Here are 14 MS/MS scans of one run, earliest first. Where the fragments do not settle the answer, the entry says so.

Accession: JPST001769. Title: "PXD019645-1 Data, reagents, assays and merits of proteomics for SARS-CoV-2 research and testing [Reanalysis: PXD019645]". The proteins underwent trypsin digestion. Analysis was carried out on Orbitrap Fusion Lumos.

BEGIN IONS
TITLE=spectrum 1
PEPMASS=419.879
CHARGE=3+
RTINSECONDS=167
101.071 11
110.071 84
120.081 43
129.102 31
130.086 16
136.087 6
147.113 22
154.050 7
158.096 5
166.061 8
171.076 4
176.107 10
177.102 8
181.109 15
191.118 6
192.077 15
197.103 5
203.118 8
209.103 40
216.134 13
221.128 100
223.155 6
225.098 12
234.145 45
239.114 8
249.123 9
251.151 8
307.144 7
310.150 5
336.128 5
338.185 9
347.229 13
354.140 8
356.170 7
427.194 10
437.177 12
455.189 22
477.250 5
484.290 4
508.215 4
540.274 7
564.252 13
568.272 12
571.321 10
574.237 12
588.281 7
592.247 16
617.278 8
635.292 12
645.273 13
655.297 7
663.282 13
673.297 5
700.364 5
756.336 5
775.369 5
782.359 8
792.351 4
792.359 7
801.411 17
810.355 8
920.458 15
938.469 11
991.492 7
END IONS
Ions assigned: 101.07 -> imm Q | 110.07 -> imm H | 129.10 -> y1-H2O | 130.09 -> y1-NH3 | 147.11 -> y1 | 177.10 -> y3-H2O++ | 216.13 -> y2-H2O | 221.13 -> b4++ | 234.15 -> y2 | 338.19 -> internal LHS | 484.29 -> y4 | 756.34 -> b7-H2O
Best match: KPSQADM[+15.9949]LHSK 85%
Mods: oxidation on M7 | Share of listed intensity explained: 39% | Backbone bonds with an ion: 4 of 10 | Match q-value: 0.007 | Neutral mass: 1256.615 Da

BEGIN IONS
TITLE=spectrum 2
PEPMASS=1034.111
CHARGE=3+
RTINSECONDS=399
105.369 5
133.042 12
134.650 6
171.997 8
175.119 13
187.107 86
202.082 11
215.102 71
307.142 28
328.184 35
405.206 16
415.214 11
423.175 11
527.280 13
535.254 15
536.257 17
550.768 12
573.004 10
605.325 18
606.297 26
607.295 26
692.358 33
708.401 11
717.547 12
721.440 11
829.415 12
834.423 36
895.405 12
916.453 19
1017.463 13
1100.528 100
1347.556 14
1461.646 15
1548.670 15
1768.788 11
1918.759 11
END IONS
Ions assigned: 133.04 -> imm C(cam) | 175.12 -> y1 | 187.11 -> a2 | 202.08 -> internal SN | 215.10 -> b2 | 328.18 -> b3 | 405.21 -> y3 | 415.21 -> b4 | 550.77 -> y10++ | 605.33 -> y5 | 692.36 -> y6 | 829.42 -> y7 | 916.45 -> y8 | 1100.53 -> y10 | 1461.65 -> y14 | 1548.67 -> y15
Best match: DVLSC[+57.0215]TGTSNSASANSSGGSC[+57.0215]PSSHSSLTER 90%
Mods: carbamidomethylation on C5 and carbamidomethylation on C21 | Share of listed intensity explained: 62% | Backbone bonds with an ion: 12 of 30 | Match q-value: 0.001 | Neutral mass: 3099.311 Da

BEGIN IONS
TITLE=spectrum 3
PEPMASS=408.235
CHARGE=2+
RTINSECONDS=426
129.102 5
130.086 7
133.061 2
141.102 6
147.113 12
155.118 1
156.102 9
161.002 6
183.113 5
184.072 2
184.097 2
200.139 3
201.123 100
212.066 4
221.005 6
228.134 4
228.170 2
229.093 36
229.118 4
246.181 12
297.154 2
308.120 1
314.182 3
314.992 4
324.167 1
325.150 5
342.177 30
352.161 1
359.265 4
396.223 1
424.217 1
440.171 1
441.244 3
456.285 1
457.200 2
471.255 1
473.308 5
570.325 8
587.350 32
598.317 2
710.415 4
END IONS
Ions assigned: 129.10 -> y1-H2O | 130.09 -> y1-NH3 | 147.11 -> y1 | 200.14 -> internal LN-CO | 201.12 -> a2 | 228.13 -> internal LN | 228.17 -> y2-H2O | 229.09 -> internal NN | 229.12 -> b2 | 246.18 -> y2 | 325.15 -> b3-H2O | 342.18 -> internal LNN | 359.27 -> y3 | 441.24 -> internal NNIV | 456.29 -> y4-NH3 | 457.20 -> b4 | 473.31 -> y4 | 570.33 -> y5-NH3 | 587.35 -> y5
Best match: DLNNIVK 55%; else DINNIVK 40%
Mass alone cannot separate the I and L versions.
Neutral mass: 814.455 Da

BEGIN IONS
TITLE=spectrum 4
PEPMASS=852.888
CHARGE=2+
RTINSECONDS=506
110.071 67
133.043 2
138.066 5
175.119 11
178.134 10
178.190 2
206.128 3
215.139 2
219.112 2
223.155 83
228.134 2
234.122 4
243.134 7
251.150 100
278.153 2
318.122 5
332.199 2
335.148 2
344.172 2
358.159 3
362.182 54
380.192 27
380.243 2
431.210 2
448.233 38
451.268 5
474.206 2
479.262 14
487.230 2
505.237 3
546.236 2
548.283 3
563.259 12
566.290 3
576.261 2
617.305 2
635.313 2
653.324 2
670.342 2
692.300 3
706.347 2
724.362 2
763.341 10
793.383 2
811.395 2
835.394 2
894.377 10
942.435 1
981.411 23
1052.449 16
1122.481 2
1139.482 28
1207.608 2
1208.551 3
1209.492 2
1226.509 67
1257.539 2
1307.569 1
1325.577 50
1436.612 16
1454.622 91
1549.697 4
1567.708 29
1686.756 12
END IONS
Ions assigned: 110.07 -> imm H | 133.04 -> imm C(cam) | 175.12 -> y1 | 215.14 -> internal LE-CO | 223.16 -> a2 | 243.13 -> internal LE | 251.15 -> b2 | 318.12 -> y2-NH3 | 335.15 -> y2 | 358.16 -> internal EDL | 362.18 -> b3-H2O | 380.19 -> b3 | 431.21 -> y3-NH3 | 448.23 -> y3 | 451.27 -> a4 | 479.26 -> b4 | 546.24 -> y4-NH3 | 548.28 -> b5-H2O | 563.26 -> y4 | 566.29 -> b5 | 635.31 -> b6-H2O | 653.32 -> b6 | 692.30 -> y5 | 706.35 -> b7-H2O | 724.36 -> b7 | 763.34 -> y6 | 793.38 -> b8-H2O | 811.40 -> b8 | 894.38 -> y7 | 942.44 -> b9 | 981.41 -> y8 | 1052.45 -> y9 | 1139.48 -> y10 | 1209.49 -> y11-NH3 | 1226.51 -> y11 | 1257.54 -> b12 | 1307.57 -> y12-H2O | 1325.58 -> y12 | 1436.61 -> y13-H2O | 1454.62 -> y13 | 1549.70 -> y14-H2O | 1567.71 -> y14
Best match: HLEVSSASMAEDLC[+57.0215]R 99%
Mods: carbamidomethylation on C14 | Share of listed intensity explained: 92% | Backbone bonds with an ion: 14 of 14 | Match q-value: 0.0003 | Neutral mass: 1703.761 Da

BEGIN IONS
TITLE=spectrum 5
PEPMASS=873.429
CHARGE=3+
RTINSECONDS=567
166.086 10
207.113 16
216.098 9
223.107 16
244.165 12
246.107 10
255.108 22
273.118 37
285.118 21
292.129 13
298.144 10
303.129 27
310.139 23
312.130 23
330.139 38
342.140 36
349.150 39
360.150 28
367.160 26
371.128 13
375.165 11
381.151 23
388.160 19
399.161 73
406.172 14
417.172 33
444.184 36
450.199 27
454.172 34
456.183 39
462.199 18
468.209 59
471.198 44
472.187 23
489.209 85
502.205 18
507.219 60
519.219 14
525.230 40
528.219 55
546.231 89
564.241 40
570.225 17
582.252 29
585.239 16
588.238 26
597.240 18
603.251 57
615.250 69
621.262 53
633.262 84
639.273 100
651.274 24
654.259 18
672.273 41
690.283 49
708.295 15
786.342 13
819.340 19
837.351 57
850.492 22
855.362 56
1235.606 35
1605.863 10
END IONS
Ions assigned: 216.10 -> a2 | 244.17 -> y2 | 273.12 -> a3 | 850.49 -> y7 | 1605.86 -> y14
Best match: QDGSQEAPEAPLSSELEPFHPKPK 60%
Neutral mass: 2617.265 Da

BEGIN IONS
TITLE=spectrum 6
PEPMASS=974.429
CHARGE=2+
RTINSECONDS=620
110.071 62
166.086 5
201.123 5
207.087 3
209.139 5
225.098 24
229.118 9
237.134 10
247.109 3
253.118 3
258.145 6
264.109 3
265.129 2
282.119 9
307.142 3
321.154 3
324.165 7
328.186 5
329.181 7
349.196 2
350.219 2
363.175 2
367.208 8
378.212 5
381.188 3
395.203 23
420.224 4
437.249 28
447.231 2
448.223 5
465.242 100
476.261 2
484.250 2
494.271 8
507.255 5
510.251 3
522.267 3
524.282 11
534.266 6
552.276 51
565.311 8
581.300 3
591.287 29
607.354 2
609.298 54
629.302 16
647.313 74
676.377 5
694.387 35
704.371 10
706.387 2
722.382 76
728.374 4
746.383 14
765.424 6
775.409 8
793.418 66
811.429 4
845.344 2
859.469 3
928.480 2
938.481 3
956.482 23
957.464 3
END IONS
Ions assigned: 247.11 -> b2 | 307.14 -> y2 | 845.34 -> y6
Best match: VM[+15.9949]TELEQQQFDEFC[+57.0215]K 60%
Neutral mass: 1946.843 Da

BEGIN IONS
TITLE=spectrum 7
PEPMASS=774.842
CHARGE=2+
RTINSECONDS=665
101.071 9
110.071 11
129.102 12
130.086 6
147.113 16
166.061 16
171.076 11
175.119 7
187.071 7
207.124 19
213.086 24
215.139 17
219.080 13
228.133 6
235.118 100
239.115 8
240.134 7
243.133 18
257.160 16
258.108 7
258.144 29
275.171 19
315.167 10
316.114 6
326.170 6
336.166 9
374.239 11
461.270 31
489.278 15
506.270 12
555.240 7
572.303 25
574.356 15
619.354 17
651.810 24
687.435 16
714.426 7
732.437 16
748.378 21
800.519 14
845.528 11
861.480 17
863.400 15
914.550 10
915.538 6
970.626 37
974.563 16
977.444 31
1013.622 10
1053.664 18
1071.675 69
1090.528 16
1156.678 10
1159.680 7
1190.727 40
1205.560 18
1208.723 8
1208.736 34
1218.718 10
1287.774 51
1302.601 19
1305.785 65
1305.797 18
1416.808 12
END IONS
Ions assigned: 175.12 -> y1 | 219.08 -> a2 | 489.28 -> y4 | 651.81 -> y11++ | 748.38 -> y6 | 863.40 -> y7 | 977.44 -> y8 | 1090.53 -> y9 | 1205.56 -> y10 | 1302.60 -> y11
Best match: DMPDLNDC[+57.0215]VSINR 99%
Mods: carbamidomethylation on C8 | Share of listed intensity explained: 15% | Backbone bonds with an ion: 8 of 12 | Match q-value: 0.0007 | Neutral mass: 1547.669 Da

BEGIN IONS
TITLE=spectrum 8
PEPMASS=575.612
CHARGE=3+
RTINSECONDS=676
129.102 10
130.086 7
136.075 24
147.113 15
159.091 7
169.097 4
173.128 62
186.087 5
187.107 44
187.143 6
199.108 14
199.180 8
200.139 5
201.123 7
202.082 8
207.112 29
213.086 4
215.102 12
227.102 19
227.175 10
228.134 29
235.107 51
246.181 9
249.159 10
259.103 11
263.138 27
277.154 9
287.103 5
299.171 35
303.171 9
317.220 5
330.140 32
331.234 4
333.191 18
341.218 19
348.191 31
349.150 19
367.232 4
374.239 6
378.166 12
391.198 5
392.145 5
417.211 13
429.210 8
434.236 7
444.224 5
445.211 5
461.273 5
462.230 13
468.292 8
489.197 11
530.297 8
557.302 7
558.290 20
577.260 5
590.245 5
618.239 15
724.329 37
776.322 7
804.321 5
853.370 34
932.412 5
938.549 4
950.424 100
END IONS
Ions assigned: 129.10 -> y1-H2O | 130.09 -> y1-NH3 | 147.11 -> y1 | 159.09 -> imm W | 187.11 -> a2 | 215.10 -> b2 | 331.23 -> y3 | 468.29 -> y4 | 724.33 -> b13-H2O++
Best match: DVVDNDEGNWLHAIK 90%
Mods: none | Share of listed intensity explained: 15% | Backbone bonds with an ion: 4 of 14 | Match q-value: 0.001 | Neutral mass: 1723.814 Da

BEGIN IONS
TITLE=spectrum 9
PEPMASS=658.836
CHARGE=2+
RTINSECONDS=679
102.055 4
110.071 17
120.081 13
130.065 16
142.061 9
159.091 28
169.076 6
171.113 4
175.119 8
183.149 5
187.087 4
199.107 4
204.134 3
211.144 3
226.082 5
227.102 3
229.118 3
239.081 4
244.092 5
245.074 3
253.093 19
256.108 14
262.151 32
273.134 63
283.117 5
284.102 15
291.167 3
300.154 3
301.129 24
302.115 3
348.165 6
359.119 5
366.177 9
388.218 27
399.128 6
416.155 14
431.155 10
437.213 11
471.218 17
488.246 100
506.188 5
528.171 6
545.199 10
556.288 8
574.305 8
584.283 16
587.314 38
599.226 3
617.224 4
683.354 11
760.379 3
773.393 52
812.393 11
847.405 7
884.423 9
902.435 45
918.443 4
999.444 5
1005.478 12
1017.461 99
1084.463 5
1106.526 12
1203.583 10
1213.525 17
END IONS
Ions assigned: 159.09 -> imm W | 183.15 -> a2 | 204.13 -> y2 | 211.14 -> b2 | 291.17 -> y3 | 388.22 -> y4 | 556.29 -> y5-H2O | 574.31 -> y5 | 760.38 -> y6 | 847.41 -> y7 | 918.44 -> y8 | 1005.48 -> y9 | 1106.53 -> y10 | 1203.58 -> y11
Best match: LPTSASWWPSGK 90%
Mods: none | Share of listed intensity explained: 14% | Backbone bonds with an ion: 10 of 11 | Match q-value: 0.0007 | Neutral mass: 1315.657 Da

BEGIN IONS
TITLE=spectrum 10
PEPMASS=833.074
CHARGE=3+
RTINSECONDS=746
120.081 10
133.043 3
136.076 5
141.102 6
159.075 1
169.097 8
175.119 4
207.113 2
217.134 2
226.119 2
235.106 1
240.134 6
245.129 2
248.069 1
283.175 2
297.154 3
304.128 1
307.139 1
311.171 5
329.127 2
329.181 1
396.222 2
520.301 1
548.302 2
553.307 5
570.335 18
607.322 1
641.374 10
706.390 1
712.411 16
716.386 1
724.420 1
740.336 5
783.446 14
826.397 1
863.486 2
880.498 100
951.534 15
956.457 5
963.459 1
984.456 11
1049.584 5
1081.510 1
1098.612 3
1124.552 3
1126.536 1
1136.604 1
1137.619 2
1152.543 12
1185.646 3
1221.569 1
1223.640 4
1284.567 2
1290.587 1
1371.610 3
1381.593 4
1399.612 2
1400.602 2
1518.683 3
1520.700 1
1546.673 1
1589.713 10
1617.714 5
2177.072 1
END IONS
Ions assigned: 120.08 -> imm F | 133.04 -> imm C(cam) | 136.08 -> imm Y | 141.10 -> internal PA-CO | 159.08 -> b2 | 169.10 -> internal PA | 175.12 -> y1 | 207.11 -> internal SF-CO | 217.13 -> internal PF-CO | 226.12 -> internal PQ | 235.11 -> internal SF | 240.13 -> internal APA | 245.13 -> internal PF | 248.07 -> internal C[+57.0215]S | 297.15 -> internal APQ | 304.13 -> b3-H2O | 311.17 -> internal APAA | 329.13 -> internal PAC[+57.0215] | 396.22 -> internal PQAV | 553.31 -> y5-NH3 | 570.34 -> y5 | 641.37 -> y6 | 712.41 -> y7 | 740.34 -> b6 | 783.45 -> y8 | 880.50 -> y9 | 951.53 -> y10 | 956.46 -> a8 | 984.46 -> b8 | 1081.51 -> b9 | 1098.61 -> y11 | 1124.55 -> a10 | 1152.54 -> b10 | 1185.65 -> y12 | 1371.61 -> a12 | 1381.59 -> b12-H2O | 1399.61 -> b12 | 1518.68 -> a13 | 1546.67 -> b13 | 1589.71 -> a14 | 1617.71 -> b14
Best match: GTYDFRPFPAC[+57.0215]SFAPAAAPQAVR 99%
Mods: carbamidomethylation on C11 | Share of listed intensity explained: 89% | Backbone bonds with an ion: 14 of 22 | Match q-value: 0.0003 | Neutral mass: 2496.200 Da

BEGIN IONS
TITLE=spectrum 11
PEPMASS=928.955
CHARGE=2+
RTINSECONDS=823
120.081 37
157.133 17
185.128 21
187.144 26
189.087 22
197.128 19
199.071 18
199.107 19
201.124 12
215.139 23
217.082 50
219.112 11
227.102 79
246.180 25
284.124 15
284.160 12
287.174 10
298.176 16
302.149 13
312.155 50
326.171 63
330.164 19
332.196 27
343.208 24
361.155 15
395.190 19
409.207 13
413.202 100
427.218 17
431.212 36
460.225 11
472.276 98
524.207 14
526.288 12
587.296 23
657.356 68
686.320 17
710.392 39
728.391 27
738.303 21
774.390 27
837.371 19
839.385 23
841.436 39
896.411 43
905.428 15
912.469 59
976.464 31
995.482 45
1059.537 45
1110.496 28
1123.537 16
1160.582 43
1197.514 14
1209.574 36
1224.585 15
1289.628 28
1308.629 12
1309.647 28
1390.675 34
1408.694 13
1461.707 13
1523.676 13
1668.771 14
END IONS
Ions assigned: 120.08 -> imm F | 157.13 -> a2 | 185.13 -> b2 | 332.20 -> b3 | 343.21 -> y3 | 710.39 -> y7-CH4SO | 774.39 -> y7 | 841.44 -> y8-CH4SO | 905.43 -> y8 | 912.47 -> y9-CH4SO | 976.46 -> y9 | 1059.54 -> y10-CH4SO | 1123.54 -> y10 | 1160.58 -> y11-CH4SO | 1224.59 -> y11 | 1289.63 -> y12-CH4SO | 1390.68 -> y13-CH4SO | 1461.71 -> y14-CH4SO
Best match: ALFATETFAMGINM[+15.9949]PAR 85%
Mods: oxidation on M14 | Share of listed intensity explained: 29% | Backbone bonds with an ion: 8 of 16 | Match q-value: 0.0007 | Neutral mass: 1855.895 Da

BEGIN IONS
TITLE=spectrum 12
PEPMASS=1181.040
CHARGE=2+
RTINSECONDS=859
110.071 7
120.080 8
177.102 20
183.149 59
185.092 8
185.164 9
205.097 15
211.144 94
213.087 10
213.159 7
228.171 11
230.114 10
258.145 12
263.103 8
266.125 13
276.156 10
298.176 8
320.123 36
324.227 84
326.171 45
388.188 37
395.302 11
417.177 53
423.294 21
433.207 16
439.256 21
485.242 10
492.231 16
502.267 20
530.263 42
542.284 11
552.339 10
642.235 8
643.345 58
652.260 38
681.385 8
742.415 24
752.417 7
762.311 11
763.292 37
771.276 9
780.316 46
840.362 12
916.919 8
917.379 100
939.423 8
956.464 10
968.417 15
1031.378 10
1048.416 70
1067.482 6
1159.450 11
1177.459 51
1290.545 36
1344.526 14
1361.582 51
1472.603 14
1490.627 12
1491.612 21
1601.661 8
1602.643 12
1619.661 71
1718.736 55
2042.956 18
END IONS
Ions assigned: 110.07 -> imm H | 120.08 -> imm F | 177.10 -> a2 | 183.15 -> internal PL-CO | 185.09 -> internal DP-CO | 185.16 -> internal LV-CO | 205.10 -> b2 | 211.14 -> internal PL | 213.09 -> internal DP | 213.16 -> internal LV | 258.15 -> y2-H2O | 263.10 -> internal FD | 266.13 -> internal HQ | 276.16 -> y2 | 320.12 -> b3 | 324.23 -> internal PLL | 326.17 -> internal DPL | 417.18 -> b4 | 423.29 -> internal PLLV | 439.26 -> internal DPLL | 492.23 -> y4 | 502.27 -> a5 | 530.26 -> b5 | 552.34 -> internal PLLVE | 643.35 -> b6 | 652.26 -> y5 | 681.39 -> internal PLLVEE | 742.42 -> b7 | 762.31 -> y6-H2O | 763.29 -> y6-NH3 | 780.32 -> y6 | 917.38 -> y7 | 1048.42 -> y8 | 1159.45 -> y9-H2O | 1177.46 -> y9 | 1290.55 -> y10 | 1361.58 -> y11 | 1472.60 -> y12-H2O | 1490.63 -> y12 | 1601.66 -> y13-H2O | 1602.64 -> y13-NH3 | 1619.66 -> y13 | 1718.74 -> y14
Best match: GFDPLLVEEALEMHQC[+57.0215]SEEK 99%
Mods: carbamidomethylation on C16 | Share of listed intensity explained: 84% | Backbone bonds with an ion: 16 of 19 | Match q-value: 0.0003 | Neutral mass: 2360.065 Da

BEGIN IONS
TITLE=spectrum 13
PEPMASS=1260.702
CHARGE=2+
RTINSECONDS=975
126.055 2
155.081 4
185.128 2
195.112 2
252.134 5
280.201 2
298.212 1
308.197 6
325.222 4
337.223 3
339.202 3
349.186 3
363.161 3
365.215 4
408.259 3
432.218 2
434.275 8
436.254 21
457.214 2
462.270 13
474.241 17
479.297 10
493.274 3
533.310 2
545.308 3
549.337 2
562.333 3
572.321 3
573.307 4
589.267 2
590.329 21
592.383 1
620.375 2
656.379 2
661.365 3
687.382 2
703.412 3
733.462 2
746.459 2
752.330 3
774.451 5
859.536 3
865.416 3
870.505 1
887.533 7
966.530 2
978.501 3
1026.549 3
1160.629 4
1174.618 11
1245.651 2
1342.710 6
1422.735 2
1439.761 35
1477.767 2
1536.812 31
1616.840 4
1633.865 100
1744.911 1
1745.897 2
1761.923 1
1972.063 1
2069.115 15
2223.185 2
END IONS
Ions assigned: 155.08 -> internal PG | 185.13 -> b2 | 195.11 -> internal PP | 252.13 -> internal PGP | 280.20 -> b3-H2O | 298.21 -> b3 | 308.20 -> internal PPL | 339.20 -> internal PLQ | 349.19 -> internal PGPP | 365.22 -> internal LPGP | 434.28 -> b5-H2O | 436.25 -> internal PPLQ | 457.21 -> y5-NH3 | 462.27 -> internal PGPPL | 474.24 -> y5 | 533.31 -> internal PPLQP | 549.34 -> b6 | 589.27 -> y6 | 590.33 -> internal PGPPLQ | 752.33 -> y7 | 859.54 -> a9 | 865.42 -> y8 | 870.51 -> b9-NH3 | 887.53 -> b9 | 978.50 -> y9 | 1026.55 -> y20-NH3++ | 1174.62 -> y11 | 1245.65 -> y12 | 1342.71 -> y13 | 1422.74 -> y14-NH3 | 1439.76 -> y14 | 1536.81 -> y15 | 1616.84 -> y16-NH3 | 1633.87 -> y16 | 1744.91 -> y17-NH3 | 1761.92 -> y17 | 1972.06 -> y19 | 2069.12 -> y20 | 2223.19 -> y22
Best match: ALLPGPPLQPPPPAPVLLYDQGGGR 99%
Mods: none | Share of listed intensity explained: 83% | Backbone bonds with an ion: 16 of 24 | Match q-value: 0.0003 | Neutral mass: 2519.389 Da

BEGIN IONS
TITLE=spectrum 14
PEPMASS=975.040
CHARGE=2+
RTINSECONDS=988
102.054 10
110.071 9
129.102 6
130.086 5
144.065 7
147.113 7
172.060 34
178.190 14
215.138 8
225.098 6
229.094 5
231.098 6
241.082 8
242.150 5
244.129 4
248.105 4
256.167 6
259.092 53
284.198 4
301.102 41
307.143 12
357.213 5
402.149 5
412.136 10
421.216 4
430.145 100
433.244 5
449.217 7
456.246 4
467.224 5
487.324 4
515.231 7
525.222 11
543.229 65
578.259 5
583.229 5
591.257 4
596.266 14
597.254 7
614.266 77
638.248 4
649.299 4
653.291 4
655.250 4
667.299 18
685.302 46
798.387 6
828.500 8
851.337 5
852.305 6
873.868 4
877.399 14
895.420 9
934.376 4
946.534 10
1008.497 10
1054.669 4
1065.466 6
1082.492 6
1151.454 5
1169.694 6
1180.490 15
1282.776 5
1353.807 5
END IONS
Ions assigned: 102.05 -> a1 | 110.07 -> imm H | 129.10 -> y1-H2O | 130.09 -> y1-NH3 | 147.11 -> y1 | 215.14 -> a2 | 357.21 -> y3-NH3 | 449.22 -> b4-H2O | 456.25 -> internal DLIN | 467.22 -> b4 | 487.32 -> y4 | 578.26 -> b5-H2O | 596.27 -> b5 | 649.30 -> b6-H2O | 667.30 -> b6 | 828.50 -> y7 | 877.40 -> b8-H2O | 895.42 -> b8 | 1008.50 -> b9 | 1054.67 -> y9 | 1169.69 -> y10 | 1282.78 -> y11 | 1353.81 -> y12
Best match: EISHEAIDLINNLLQVK 99%
Mods: none | Share of listed intensity explained: 21% | Backbone bonds with an ion: 9 of 16 | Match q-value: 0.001 | Neutral mass: 1948.065 Da